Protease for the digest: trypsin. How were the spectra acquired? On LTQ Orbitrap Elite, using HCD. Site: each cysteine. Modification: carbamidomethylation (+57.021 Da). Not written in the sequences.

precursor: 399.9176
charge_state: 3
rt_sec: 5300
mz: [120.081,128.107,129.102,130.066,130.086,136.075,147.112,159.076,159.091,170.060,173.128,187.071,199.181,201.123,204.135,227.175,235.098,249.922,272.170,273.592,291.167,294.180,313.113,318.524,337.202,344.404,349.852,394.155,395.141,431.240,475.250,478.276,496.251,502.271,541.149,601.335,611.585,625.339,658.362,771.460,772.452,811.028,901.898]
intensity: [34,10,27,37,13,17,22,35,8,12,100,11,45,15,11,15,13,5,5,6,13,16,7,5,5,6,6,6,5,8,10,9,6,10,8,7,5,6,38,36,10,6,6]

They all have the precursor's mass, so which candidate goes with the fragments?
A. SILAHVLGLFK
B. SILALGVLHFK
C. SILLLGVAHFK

(C)
b and y ions matched in the spectrum: 4 for A, 4 for B and 8 for C.

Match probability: 0.99
Annotated peaks: F immonium at 120.081, y1-H2O at 129.102, y1-NH3 at 130.086, y1 at 147.112, a2 at 173.128, int IL-CO at 199.181, b2 at 201.123, int IL at 227.175, y2 at 294.180, y3 at 431.240, y4 at 502.271, y5 at 601.335, y6 at 658.362, y7 at 771.460